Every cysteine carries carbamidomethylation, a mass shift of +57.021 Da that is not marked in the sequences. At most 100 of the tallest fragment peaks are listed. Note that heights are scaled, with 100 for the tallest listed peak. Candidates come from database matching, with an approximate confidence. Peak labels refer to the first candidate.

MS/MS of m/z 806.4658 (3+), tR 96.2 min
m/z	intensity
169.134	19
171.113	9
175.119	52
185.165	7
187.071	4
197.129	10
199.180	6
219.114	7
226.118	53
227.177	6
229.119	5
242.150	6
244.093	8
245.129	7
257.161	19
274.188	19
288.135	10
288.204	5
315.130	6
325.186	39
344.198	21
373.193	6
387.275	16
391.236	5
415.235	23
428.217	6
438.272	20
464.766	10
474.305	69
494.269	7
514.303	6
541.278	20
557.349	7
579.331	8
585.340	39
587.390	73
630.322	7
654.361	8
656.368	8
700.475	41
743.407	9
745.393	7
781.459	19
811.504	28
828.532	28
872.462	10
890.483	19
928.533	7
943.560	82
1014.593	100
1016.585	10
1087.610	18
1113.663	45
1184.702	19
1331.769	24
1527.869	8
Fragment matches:
ion	m/z
y1	175.12
y2	274.19
y3	387.28
y4	474.31
y5	587.39
y6	700.48
y7	828.53
y8	943.56
y9	1014.59
y10	1113.66
y11	1184.70
y12	1331.77
b6	630.32
b7	743.41
b8	890.48
y2-NH3	257.16
y7-NH3	811.50
b3-H2O	288.14
b8-H2O	872.46
internal PV-CO	169.13
internal AV	171.11
internal AD	187.07
internal PV	197.13
internal LI-CO	199.18
internal FA	219.11
internal PQ	226.12
internal LI	227.18
internal QL	242.15
internal DQ	244.09
internal FP	245.13
internal ADQ	315.13
internal PQV	325.19
internal FPV	344.20
internal PVFA	415.24
internal ADQL	428.22
internal PQVL	438.27
internal PVFAV	514.30
internal PQVLF	585.34
Putative peptide: ASFPQVLFPVFAVADQLISIVR (confidence 99%)
Chemical formula: C116H181N27O29; Monoisotopic mass: 2416.3519 Da; Bond coverage: 15 of 21; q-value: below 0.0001; Taxon: Mus musculus; Residues the ladder does not order: A1-V6, P9-V10

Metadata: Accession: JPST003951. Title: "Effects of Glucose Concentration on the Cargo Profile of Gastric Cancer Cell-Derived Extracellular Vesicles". The material is from Mus musculus. Sample details: strain: GAN-KP gastric cancer cells; material: extracellular vesicles from conditioned medium. The protease here was trypsin. Acquisition instrument: Q Exactive.